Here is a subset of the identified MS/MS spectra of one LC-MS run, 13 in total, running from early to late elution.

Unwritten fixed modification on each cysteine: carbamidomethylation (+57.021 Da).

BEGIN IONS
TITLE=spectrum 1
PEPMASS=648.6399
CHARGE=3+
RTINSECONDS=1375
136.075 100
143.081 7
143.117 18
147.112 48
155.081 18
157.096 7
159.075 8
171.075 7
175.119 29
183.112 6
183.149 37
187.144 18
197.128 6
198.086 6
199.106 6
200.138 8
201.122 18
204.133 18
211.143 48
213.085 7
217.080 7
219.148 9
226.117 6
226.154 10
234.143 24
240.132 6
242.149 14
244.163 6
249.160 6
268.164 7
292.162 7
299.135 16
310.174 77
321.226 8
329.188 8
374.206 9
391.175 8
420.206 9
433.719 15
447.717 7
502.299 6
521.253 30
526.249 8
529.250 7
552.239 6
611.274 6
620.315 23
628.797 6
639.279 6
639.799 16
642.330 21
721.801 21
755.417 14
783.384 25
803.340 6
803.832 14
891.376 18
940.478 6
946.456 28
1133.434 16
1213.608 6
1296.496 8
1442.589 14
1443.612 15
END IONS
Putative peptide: KPIYPSTEHSDYTDYK
Match probability: 90%
Species: Phaeodactylum tricornutum
Neutral mass: 1942.898 Da
Order not shown by the fragments: K1-P2, P5-H9, S10-Y12, T13-D14
Fragment annotation: y1 (147.112); y2 (310.174); y4 (526.249); y7 (891.376); y12 (1442.589); y12 2+ (721.801); y13 2+ (803.340); b2 (226.154); b4 (502.299); y2-H2O (292.162); b3-H2O (321.226); int(PIY) (374.206); int(PSTEH) (552.239); immonium Y (136.075)

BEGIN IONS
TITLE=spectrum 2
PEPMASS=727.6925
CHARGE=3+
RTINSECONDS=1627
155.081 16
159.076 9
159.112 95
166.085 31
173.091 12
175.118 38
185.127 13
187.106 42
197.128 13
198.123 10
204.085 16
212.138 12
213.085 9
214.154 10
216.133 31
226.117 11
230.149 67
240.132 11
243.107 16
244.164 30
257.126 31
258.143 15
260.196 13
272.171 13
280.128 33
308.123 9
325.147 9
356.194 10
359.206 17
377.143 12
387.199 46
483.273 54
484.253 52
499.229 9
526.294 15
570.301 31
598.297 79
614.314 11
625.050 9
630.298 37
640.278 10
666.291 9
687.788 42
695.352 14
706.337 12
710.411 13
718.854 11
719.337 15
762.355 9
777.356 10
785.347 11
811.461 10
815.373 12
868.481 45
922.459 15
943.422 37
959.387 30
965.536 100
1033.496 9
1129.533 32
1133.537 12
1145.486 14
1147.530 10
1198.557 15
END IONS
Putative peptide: SVSKPDAETDDAPGTALHEIK
Match probability: 90%
Species: Phaeodactylum tricornutum
Neutral mass: 2180.056 Da
Order not shown by the fragments: S1-V2, S3-D6, A7-D11, A16-L17, H18-E19, I20-K21
Fragment annotation: y2 (260.196); y4 (526.294); y6 (710.411); y7 (811.461); y8 (868.481); y9 (965.536); y9 2+ (483.273); b2 (187.106); b6 (614.314); b11 (1145.486); a2 (159.112); int(APG) (226.117)

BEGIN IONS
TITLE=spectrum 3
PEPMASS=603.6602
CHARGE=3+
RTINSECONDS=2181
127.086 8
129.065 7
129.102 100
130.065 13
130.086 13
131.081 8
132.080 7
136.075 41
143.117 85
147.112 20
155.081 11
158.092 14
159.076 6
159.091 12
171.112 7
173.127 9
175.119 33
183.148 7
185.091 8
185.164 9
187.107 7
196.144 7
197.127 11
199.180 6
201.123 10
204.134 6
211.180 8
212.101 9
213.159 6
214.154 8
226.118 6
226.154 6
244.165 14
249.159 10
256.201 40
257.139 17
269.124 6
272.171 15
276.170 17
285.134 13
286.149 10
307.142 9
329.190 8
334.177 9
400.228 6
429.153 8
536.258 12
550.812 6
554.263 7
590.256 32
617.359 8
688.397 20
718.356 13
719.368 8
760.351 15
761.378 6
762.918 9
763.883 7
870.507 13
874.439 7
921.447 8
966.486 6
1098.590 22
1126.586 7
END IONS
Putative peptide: HFSVIVLEGRPDASGPK
Match probability: 90%
Species: Phaeodactylum tricornutum
Neutral mass: 1807.959 Da
Order not shown by the fragments: H1-F2, S3-V6, L7-G15
Fragment annotation: y1 (147.112); y2 (244.165); y11 (1126.586); y15 2+ (762.918); b2 (285.134); y1-H2O (129.102); y1-NH3 (130.086); y2-H2O (226.154); a2 (257.139)

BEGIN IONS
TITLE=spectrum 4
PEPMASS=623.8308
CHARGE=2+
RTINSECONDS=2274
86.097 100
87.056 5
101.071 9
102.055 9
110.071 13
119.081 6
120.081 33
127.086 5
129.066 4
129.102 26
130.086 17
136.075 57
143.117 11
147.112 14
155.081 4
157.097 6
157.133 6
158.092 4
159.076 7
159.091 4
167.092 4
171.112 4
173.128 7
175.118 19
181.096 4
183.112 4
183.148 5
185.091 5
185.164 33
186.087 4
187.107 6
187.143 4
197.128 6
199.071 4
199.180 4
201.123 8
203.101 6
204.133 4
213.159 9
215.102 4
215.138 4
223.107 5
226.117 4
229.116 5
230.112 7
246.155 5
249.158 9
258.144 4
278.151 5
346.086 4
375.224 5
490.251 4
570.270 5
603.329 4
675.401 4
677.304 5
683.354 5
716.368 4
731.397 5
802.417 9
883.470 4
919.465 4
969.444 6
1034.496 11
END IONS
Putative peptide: IVDSTGALDIDK
Match probability: 99%
Species: Phaeodactylum tricornutum
Neutral mass: 1245.647 Da
Order not shown by the fragments: I1-V2, S4-T5, G6-A7, I10-D11
Fragment annotation: y1 (147.112); y3 (375.224); y4 (490.251); y5 (603.329); y7 (731.397); y9 (919.465); y10 (1034.496); b2 (213.159); y1-H2O (129.102); y1-NH3 (130.086); a2 (185.164); int(TGA) (230.112); immonium L/I (86.097)

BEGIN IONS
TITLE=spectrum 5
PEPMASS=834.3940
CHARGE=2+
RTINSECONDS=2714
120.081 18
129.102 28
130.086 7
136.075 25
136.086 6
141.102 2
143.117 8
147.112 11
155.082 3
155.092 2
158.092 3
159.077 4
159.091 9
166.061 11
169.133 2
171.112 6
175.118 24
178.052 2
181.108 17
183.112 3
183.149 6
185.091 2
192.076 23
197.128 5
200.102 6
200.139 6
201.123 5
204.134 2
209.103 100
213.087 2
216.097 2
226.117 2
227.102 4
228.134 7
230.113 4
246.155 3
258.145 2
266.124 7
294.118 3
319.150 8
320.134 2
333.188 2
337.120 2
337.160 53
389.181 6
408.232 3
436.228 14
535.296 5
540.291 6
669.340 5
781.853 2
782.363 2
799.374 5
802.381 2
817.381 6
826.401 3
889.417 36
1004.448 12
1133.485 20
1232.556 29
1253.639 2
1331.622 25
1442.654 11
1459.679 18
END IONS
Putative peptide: AHQVVEDGYEFFAR
Match probability: 99%
Species: Phaeodactylum tricornutum
Neutral mass: 1666.773 Da
Order not shown by the fragments: A1-H2, G8-Y9
Fragment annotation: y1 (175.118); y2 (246.155); y4 (540.291); y5 (669.340); y7 (889.417); y8 (1004.448); y9 (1133.485); y10 (1232.556); y11 (1331.622); y12 (1459.679); b2 (209.103); b3 (337.160); b4 (436.228); b5 (535.296); y1-NH3 (158.092); y12-NH3 (1442.654); b3-H2O (319.150); b3-NH3 (320.134); a2 (181.108); a4 (408.232); int(QV-CO) (200.139); int(QV) (228.134); int(HQ) (266.124); immonium F (120.081); immonium Y (136.075)

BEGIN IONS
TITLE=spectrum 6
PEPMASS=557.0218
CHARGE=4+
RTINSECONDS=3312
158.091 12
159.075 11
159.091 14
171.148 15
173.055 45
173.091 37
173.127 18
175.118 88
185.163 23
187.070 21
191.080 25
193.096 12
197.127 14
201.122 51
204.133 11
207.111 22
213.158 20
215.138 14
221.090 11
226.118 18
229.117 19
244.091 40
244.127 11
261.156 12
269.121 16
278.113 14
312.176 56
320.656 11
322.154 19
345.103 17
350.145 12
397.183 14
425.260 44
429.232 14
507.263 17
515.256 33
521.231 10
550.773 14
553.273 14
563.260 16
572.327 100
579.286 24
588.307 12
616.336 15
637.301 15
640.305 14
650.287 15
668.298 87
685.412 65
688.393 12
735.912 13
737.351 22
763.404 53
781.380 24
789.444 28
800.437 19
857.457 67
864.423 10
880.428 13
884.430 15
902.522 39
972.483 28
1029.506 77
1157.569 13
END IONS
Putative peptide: DKGYGFITADGAGDGDIFLHR
Match probability: 99%
Species: Phaeodactylum tricornutum
Neutral mass: 2224.058 Da
Order not shown by the fragments: D1-K2, G3-G5, T8-D10
Fragment annotation: y1 (175.118); y2 (312.176); y3 (425.260); y4 (572.327); y5 (685.412); y6 (800.437); y7 (857.457); y7 2+ (429.232); y8 (972.483); y9 (1029.506); y9 2+ (515.256); y10 2+ (550.773); y11 (1157.569); y11 2+ (579.286); b2 (244.127); b5 (521.231); b6 (668.298); b7 (781.380); b11 2+ (563.260); y1-NH3 (158.091); b2-H2O (226.118); b6-H2O (650.287); b8-H2O (864.423); a6 (640.305); int(AD-CO) (159.075); int(DG) (173.055); int(TA) (173.091); int(AD) (187.070); int(GY-CO) (193.096); int(IT-H2O) (197.127); int(DI-CO) (201.122); int(IT) (215.138); int(GY) (221.090); int(DI) (229.117); int(ADG) (244.091); int(FI) (261.156); int(GYG) (278.113); int(GDGD) (345.103)

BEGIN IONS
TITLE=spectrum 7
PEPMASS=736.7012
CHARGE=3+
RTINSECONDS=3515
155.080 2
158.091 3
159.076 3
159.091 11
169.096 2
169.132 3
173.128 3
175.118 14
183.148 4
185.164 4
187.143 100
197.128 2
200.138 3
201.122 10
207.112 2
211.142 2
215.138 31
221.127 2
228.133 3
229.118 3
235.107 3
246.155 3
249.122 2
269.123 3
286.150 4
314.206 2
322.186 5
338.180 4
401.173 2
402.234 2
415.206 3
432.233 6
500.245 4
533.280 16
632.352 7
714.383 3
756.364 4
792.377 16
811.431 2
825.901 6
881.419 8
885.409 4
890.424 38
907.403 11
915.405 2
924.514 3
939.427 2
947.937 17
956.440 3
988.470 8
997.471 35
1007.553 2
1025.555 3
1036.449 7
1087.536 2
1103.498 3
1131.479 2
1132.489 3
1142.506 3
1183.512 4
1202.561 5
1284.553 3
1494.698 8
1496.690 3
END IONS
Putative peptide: TLVDERPLTFEDCVTWAR
Match probability: 90%
Species: Phaeodactylum tricornutum
Neutral mass: 2207.082 Da
Order not shown by the fragments: T1-L2
Fragment annotation: y1 (175.118); y2 (246.155); y3 (432.233); y4 (533.280); y5 (632.352); y6 (792.377); y7 (907.403); y8 (1036.449); y9 (1183.512); y10 (1284.553); y12 (1494.698); y13 2+ (825.901); y14 2+ (890.424); y15 2+ (947.937); y16 2+ (997.471); b2 (215.138); b3 (314.206); b7 (811.431); b8 (924.514); b9 (1025.555); y1-NH3 (158.091); y3-NH3 (415.206); y14-H2O 2+ (881.419); y15-NH3 2+ (939.427); y16-H2O 2+ (988.470); b2-H2O (197.128); b9-H2O (1007.553); a2 (187.143); int(VT-CO) (173.128); int(PL-CO) (183.148); int(VT) (201.122); int(PL) (211.142); int(TF-CO) (221.127); int(TF) (249.122); int(ER) (286.150); int(DER) (401.173); int(VDER) (500.245); immonium W (159.091)

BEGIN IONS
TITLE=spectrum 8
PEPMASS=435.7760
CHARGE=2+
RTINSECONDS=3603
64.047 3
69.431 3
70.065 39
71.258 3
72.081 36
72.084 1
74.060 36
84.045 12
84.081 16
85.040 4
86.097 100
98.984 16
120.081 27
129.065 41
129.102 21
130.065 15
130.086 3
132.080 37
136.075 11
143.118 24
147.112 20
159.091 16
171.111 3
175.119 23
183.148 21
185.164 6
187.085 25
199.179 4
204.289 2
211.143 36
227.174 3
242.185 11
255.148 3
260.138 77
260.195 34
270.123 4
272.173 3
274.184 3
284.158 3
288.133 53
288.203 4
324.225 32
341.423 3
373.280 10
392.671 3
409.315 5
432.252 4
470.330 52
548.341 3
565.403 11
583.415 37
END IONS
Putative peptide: TWLPLLK
Match probability: 99%
Species: Phaeodactylum tricornutum
Neutral mass: 869.537 Da
Order not shown by the fragments: T1-W2
Fragment annotation: y1 (147.112); y2 (260.195); y3 (373.280); y4 (470.330); y5 (583.415); b2 (288.133); y1-H2O (129.102); y1-NH3 (130.086); y2-H2O (242.185); b2-H2O (270.123); a1 (74.060); a2 (260.138); int(LP-CO) (183.148); int(LL-CO) (199.179); int(LP) (211.143); int(LL) (227.174); int(LPL) (324.225); immonium P (70.065); immonium K-NH3 (84.081); immonium L/I (86.097); immonium W (159.091)

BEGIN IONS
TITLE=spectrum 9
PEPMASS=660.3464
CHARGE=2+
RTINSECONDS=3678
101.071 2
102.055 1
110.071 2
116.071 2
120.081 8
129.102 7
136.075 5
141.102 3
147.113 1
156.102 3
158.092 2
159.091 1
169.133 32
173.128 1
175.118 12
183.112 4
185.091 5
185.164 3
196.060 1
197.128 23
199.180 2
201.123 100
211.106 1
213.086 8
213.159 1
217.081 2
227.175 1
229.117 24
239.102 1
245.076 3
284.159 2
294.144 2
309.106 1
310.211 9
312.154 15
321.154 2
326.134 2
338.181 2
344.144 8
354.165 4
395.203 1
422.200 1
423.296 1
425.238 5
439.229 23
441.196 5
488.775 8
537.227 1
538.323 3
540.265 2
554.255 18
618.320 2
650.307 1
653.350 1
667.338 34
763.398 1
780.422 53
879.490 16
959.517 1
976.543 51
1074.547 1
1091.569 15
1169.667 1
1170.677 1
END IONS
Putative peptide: DIDPVLLDTYR
Match probability: 99%
Species: Phaeodactylum tricornutum
Neutral mass: 1318.678 Da
Order not shown by the fragments: D1-I2
Fragment annotation: y1 (175.118); y2 (338.181); y3 (439.229); y4 (554.255); y5 (667.338); y6 (780.422); y7 (879.490); y8 (976.543); y8 2+ (488.775); y9 (1091.569); b2 (229.117); b3 (344.144); b4 (441.196); b5 (540.265); b6 (653.350); y1-NH3 (158.092); y2-NH3 (321.154); y3-NH3 (422.200); y4-NH3 (537.227); y5-NH3 (650.307); y6-NH3 (763.398); y8-NH3 (959.517); y9-NH3 (1074.547); b2-H2O (211.106); b3-H2O (326.134); a2 (201.123); int(PV-CO) (169.133); int(DP-CO) (185.091); int(VL-CO) (185.164); int(PV) (197.128); int(LL-CO) (199.180); int(DP) (213.086); int(VL) (213.159); int(DT) (217.081); int(LL) (227.175); int(PVL) (310.211); int(DPV) (312.154); int(PVLL) (423.296); int(IDPV) (425.238); int(PVLLD) (538.323); immonium Y (136.075)

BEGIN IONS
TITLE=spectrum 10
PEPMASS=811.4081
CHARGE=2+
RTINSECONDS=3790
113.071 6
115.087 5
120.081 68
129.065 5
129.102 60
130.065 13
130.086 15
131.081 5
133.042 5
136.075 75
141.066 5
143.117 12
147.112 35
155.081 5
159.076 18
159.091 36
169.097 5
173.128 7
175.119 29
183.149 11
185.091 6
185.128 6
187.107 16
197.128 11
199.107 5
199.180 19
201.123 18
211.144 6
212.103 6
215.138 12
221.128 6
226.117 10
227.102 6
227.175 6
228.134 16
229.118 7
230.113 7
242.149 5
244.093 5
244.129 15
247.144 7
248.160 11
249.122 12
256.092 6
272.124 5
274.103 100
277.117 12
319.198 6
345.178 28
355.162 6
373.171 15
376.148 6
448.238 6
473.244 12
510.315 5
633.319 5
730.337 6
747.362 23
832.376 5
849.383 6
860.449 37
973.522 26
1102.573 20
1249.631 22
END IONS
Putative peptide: TGDVFELLNNAEATK
Match probability: 99%
Species: Phaeodactylum tricornutum
Neutral mass: 1620.802 Da
Order not shown by the fragments: T1-G2, N10-A11
Fragment annotation: y1 (147.112); y2 (248.160); y3 (319.198); y4 (448.238); y6 (633.319); y7 (747.362); y8 (860.449); y9 (973.522); y10 (1102.573); y11 (1249.631); b2 (159.076); b3 (274.103); b4 (373.171); y1-H2O (129.102); y1-NH3 (130.086); y7-NH3 (730.337); b2-H2O (141.066); b3-H2O (256.092); b4-H2O (355.162); a2 (131.081); a4 (345.178); int(LL-CO) (199.180); int(LL) (227.175); int(LN) (228.134); int(VF) (247.144); int(FE-CO) (249.122); int(GDV) (272.124); int(FE) (277.117); immonium F (120.081)

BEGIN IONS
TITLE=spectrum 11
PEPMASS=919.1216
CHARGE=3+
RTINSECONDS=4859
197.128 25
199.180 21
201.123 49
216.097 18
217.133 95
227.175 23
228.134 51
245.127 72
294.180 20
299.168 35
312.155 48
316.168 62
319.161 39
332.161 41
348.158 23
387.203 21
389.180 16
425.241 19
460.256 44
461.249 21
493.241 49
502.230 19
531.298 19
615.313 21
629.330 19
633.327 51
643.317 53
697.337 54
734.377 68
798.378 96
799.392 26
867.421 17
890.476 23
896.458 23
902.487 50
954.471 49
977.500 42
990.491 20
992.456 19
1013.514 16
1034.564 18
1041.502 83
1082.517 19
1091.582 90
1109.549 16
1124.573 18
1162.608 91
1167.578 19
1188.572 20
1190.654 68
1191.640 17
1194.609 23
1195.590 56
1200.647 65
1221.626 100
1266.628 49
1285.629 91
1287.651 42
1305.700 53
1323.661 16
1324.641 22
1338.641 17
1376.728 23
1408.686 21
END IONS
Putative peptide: EFKDTFSLGGLAGFPFSGVTGFGAM(+15.99)AK
Match probability: 90%
Species: Phaeodactylum tricornutum
Neutral mass: 2754.343 Da
Order not shown by the fragments: E1-G10, G18-V19, G21-F22, G23-K27
Fragment annotation: y5 (493.241); y7 (697.337); y8 (798.378); y10 (954.471); y11 (1041.502); y12 (1188.572); y13 (1285.629); y13 2+ (643.317); b10 (1082.517); b11 (1195.590); b12 (1266.628); b13 (1323.661); y2-NH3 (201.123); y3-NH3 (348.158); y10-CH4SO (890.476); y11-CH4SO (977.500); y12-CH4SO (1124.573); y13-CH4SO (1221.626); y23-H2O 2+ (1109.549); y24-NH3 2+ (1167.578); b3-H2O (387.203); b4-H2O (502.230); int(LGG) (228.134); int(PFS) (332.161); int(PFSG) (389.180)

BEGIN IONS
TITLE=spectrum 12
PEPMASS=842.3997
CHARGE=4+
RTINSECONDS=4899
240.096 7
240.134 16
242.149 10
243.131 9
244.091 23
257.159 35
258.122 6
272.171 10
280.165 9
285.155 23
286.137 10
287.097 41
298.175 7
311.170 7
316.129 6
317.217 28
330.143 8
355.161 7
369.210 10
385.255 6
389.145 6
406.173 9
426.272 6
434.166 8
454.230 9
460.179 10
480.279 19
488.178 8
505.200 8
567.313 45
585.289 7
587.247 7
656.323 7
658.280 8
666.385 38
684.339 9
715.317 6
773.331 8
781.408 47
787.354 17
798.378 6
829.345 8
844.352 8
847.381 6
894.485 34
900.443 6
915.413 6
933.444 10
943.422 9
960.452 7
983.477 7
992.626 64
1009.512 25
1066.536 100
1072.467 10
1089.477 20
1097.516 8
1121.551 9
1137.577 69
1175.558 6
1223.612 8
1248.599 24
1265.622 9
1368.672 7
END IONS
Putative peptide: DGNFAGLDGLEPTVAWENSQQAGDLDVSYGIK
Match probability: 90%
Species: Phaeodactylum tricornutum
Neutral mass: 3365.570 Da
Order not shown by the fragments: D1-N3, G6-L10, P12-Q20, G30-K32
Fragment annotation: y3 (317.217); y4 (480.279); y5 (567.313); y6 (666.385); y7 (781.408); y8 (894.485); y9 (1009.512); y10 (1066.536); y11 (1137.577); y12 (1265.622); b3 (287.097); b4 (434.166); b5 (505.200); b10 (960.452); b11 (1089.477); y12-NH3 (1248.599); b5-NH3 (488.178); b7-NH3 (658.280); b9-H2O (829.345); b10-NH3 (943.422); b11-NH3 (1072.467); a4 (406.173); int(AGL) (242.149); int(LE) (243.131); int(EN) (244.091); int(AW) (258.122); int(PTV-H2O) (280.165); int(GLD) (286.137); int(PTV) (298.175); int(WE) (316.129); int(PTVA) (369.210)

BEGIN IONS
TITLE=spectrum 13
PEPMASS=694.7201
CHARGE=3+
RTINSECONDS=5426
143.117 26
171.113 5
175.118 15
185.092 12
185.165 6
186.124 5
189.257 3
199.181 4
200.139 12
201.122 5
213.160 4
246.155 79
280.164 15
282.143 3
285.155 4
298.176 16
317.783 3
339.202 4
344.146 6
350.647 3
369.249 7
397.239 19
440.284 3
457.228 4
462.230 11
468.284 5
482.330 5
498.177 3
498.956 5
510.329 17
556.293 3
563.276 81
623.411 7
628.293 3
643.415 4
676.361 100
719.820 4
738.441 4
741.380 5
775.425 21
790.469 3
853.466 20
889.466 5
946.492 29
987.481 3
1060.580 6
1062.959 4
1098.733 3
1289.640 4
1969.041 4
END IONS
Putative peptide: GIPSLVLLDDLGNVITTDAR
Match probability: 99%
Species: Phaeodactylum tricornutum
Neutral mass: 2081.138 Da
Order not shown by the fragments: G1-I2, P3-L5, V6-L8, D9-L11, T17-D18
Fragment annotation: y1 (175.118); y2 (246.155); y4 (462.230); y5 (563.276); y5 2+ (282.143); y6 (676.361); y7 (775.425); y8 (889.466); y9 (946.492); y12 (1289.640); b2 (171.113); b5 (468.284); a2 (143.117); a5 (440.284); int(PS) (185.092); int(LV-CO) (185.165); int(SL) (201.122); int(LV) (213.160); int(IPS-H2O) (280.164); int(LGN) (285.155); int(IPS) (298.176); int(LDD) (344.146); int(LLDD) (457.228); int(PSLVL) (510.329); int(PSLVLL) (623.411)

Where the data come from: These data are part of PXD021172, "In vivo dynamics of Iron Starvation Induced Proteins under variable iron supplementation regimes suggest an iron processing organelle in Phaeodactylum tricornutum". Material from Phaeodactylum tricornutum was analysed. Experimental condition: material: cells. Digestion was done with trypsin. Run on Q Exactive Plus.